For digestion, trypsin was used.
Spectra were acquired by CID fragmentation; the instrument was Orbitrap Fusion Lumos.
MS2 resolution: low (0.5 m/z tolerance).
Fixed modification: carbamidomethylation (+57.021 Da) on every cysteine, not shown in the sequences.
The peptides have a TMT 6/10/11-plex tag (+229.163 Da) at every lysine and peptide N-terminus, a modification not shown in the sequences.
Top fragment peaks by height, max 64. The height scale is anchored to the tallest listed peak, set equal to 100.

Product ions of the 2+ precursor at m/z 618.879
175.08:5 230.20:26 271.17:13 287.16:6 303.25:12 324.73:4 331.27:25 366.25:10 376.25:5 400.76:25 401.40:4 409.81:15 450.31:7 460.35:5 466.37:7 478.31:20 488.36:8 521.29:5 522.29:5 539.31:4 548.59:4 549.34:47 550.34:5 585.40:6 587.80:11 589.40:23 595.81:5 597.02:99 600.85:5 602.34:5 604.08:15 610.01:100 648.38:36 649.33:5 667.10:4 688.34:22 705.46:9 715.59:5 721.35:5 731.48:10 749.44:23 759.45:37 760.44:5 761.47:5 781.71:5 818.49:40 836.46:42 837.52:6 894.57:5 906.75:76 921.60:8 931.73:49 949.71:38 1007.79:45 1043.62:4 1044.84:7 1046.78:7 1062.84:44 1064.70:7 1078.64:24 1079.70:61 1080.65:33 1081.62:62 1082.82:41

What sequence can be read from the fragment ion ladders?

The precursor at m/z 618.879 with charge 2+ has a neutral mass of 1235.743 Da.

y series, read from the C-terminus, starting from water plus a proton (19.018):
y1 175.08: +156.06 = R
y3 401.40: +226.32 = maybe E + P, or L/I + L/I; order not shown
y4 488.36: +86.96 = S
y5 589.40: +101.04 = T
y6 688.34: +98.94 = V
y7 759.45: +71.11 = A
y8 906.75: +147.30 = F
Final y -> MH+: 330.00 = T with the terminal +229.16

b series (read from the N-terminus; start 1.007, a proton):
b1 331.27: +330.26 = T with the terminal +229.16
b2 478.31: +147.04 = F
b3 549.34: +71.03 = A
b4 648.38: +99.04 = V
b5 749.44: +101.06 = T
b6 836.46: +87.02 = S
b7 949.71: +113.25 = L/I
From the last b ion to the whole peptide (MH+, less water): 269.03 = maybe L/I + R; order not shown

Between the cleavages of b 949.71 and y 175.08, by the precursor mass: 112.97 = L/I

The assignment is TFAVTSILR, and calculation gives its mass as 1235.744 Da. These steps cannot tell L from I.

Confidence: very high, 99%
Fragment assignments:
precursor-18^2: 610.01
y8: 906.75
b3: 549.34
b6: 836.46
b6-18: 818.49
b7: 949.71
y7: 759.45
b4: 648.38
b1: 331.27
y5: 589.40
b5: 749.44
y6: 688.34
b2: 478.31
y2-17: 271.17
a1: 303.25
b5-18: 731.48
a7: 921.60
y4: 488.36
a2: 450.31
b6 M+1: 837.52
y7 M+1: 760.44
y1: 175.08
b3 M+1: 550.34
a3: 521.29
b2-18: 460.35
b4 M+1: 649.33
y3: 401.40